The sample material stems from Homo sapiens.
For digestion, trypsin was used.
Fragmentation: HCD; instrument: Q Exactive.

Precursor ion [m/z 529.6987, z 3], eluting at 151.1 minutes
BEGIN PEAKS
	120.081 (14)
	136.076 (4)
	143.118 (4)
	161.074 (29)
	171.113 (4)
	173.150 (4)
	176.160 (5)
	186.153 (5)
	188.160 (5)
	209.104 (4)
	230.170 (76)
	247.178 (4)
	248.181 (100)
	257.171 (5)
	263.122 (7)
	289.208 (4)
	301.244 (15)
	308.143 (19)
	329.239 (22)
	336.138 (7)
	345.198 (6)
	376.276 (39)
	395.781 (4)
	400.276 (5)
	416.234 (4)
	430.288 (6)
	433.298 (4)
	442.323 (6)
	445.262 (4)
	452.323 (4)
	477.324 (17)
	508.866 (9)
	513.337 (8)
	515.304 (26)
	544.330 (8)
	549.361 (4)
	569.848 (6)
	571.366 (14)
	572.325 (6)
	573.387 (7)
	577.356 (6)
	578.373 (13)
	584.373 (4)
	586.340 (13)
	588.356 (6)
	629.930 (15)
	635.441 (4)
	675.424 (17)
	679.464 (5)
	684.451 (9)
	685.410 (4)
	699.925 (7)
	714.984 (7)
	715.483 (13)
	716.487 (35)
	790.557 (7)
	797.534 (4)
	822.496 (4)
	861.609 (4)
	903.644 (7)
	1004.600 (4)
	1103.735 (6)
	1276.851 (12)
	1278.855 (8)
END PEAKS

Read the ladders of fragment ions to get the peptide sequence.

For the precursor at m/z 529.6987 in charge state 3+, the neutral mass is 1586.074 Da.

The y-ion series, read from the C-terminus, with a start of 19.018 (water plus a proton):
y1 376.276: +357.258 = K(+229.16)
y3 790.557: +414.281 = a gap, perhaps G + K(+229.16)
y4 903.644: +113.087 = L/I
Whole peptide (MH+) minus the last y ion: 683.44 = an unread stretch

Reading from the N-terminal end, the b series starts at a proton (1.007):
b1 329.239: +328.232 = V with the terminal +229.16
b2 442.323: +113.084 = L/I
b3 571.366: +129.043 = E
b4 684.451: +113.085 = L/I
b5 797.534: +113.083 = L/I
(MH+ - H2O) less the final b ion: 771.54 = an unread stretch

These singly charged ions give only part of the sequence: (tmt)-VLELL(414.281 Da)K(tmt). L = Leu or Ile.

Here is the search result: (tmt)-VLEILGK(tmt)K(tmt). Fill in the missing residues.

The gap of 414.281 is GK(tmt), calculated 414.279.
Calculated mass 1586.074 Da; observed 1586.074 Da.

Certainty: 99%
Fragment assignments: 230.170 intact tag, 301.244 a1, 329.239 b1, 376.276 y1, 395.781 y3++, 442.323 b2, 452.323 y4++, 508.866 y5++, 571.366 b3, 573.387 y6++, 629.930 y7++, 684.451 b4, 790.557 y3, 797.534 b5, 903.644 y4